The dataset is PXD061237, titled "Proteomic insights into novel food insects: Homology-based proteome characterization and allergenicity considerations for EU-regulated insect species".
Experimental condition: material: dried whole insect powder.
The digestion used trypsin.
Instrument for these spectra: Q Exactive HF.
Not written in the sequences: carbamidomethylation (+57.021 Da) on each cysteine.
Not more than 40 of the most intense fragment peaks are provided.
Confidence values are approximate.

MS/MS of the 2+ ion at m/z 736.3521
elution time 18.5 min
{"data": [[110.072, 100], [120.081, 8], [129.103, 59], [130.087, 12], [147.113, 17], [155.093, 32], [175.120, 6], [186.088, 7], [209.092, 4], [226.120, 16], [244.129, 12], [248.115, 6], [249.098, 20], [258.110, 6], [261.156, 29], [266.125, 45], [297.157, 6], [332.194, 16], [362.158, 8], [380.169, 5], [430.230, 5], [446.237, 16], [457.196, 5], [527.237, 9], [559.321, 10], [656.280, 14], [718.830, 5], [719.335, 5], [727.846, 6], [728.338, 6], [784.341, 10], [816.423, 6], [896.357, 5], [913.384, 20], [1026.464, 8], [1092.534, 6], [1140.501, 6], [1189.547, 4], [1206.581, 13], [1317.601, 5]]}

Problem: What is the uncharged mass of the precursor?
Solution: With 1.00728 as the proton mass, (m/z − 1.00728) × 2 = 1470.690 Da.

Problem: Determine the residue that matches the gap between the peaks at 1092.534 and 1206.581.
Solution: A gap of 114.047 fits asparagine (N), residue mass 114.043.

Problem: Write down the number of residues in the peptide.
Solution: Residue count: 12.

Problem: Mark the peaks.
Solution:
| m/z | ion |
|---|---|
| 147.113 | y1 |
| 261.156 | y2 |
| 332.194 | y3 |
| 446.237 | y4 |
| 559.321 | y5 |
| 816.423 | y7 |
| 1092.534 | y9 |
| 1206.581 | y10 |
| 266.125 | b2 |
| 380.169 | b3 |
| 527.237 | b4 |
| 656.280 | b5 |
| 784.341 | b6 |
| 913.384 | b7 |
| 457.196 | b7^2 |
| 1026.464 | b8 |
| 1140.501 | b9 |
| 129.103 | y1-H2O |
| 130.087 | y1-NH3 |
| 244.129 | y2-NH3 |
| 1189.547 | y10-NH3 |
| 1317.601 | y11-NH3 |
| 248.115 | b2-H2O |
| 249.098 | b2-NH3 |
| 362.158 | b3-H2O |
| 896.357 | b7-NH3 |
| 186.088 | int(NA) |
| 258.110 | int(EQ) |
| 110.072 | imm(H) |
| 120.081 | imm(F) |

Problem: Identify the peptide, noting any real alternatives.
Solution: HQNFEQELNANK [very high, 99%]

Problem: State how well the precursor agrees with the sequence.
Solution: Calculation gives m/z 736.3499, hence an error of +3.1 ppm.

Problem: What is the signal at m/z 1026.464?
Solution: m/z 1026.464 is labelled b8, which refers to the first 8 residues (HQNFEQEL), charge 1+.